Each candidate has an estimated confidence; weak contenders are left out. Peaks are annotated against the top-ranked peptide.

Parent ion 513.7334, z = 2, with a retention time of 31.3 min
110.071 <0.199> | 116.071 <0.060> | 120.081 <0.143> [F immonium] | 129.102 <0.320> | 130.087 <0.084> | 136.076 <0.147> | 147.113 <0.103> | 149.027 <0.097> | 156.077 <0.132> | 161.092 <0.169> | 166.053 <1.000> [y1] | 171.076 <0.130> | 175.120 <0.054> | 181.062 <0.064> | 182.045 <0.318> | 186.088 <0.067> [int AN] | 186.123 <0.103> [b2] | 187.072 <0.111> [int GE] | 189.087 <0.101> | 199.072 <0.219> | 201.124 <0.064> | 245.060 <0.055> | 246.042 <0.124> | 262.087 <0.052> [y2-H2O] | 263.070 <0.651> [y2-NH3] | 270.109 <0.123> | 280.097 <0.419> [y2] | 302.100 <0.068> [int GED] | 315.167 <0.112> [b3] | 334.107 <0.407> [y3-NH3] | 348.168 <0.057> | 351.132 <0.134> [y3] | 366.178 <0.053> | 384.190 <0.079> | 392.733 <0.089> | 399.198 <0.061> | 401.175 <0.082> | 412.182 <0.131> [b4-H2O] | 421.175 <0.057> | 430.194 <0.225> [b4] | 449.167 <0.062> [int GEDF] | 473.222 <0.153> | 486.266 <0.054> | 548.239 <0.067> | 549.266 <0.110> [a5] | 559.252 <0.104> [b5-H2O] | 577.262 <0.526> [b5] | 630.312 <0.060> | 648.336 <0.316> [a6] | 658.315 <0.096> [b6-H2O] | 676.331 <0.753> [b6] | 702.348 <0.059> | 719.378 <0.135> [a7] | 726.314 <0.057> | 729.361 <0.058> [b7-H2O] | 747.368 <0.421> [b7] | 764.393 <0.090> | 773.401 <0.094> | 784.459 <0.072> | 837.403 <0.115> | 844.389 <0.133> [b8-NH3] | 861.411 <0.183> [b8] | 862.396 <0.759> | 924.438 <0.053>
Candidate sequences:
#1 KGEDFVANM(ox)	very strong
Elemental formula: C43H67N11O16S
Theoretical neutral mass: 1025.4488 Da
Mass error: +3.4 ppm
Intensity explained: 58%
Cleavages seen: 7 of 8
From protein: Malate dehydrogenase (mdh2, Q7T334)
Measured neutral mass: 1025.452 Da
Specificity: one end was not made by the enzyme

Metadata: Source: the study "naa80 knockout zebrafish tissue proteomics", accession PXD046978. Organism of origin: Danio rerio. Conditions of this sample: material: gut; genotype: wild type. Proteolytic enzyme: trypsin. The spectra come from Orbitrap Exploris 480, and fragmentation was by HCD.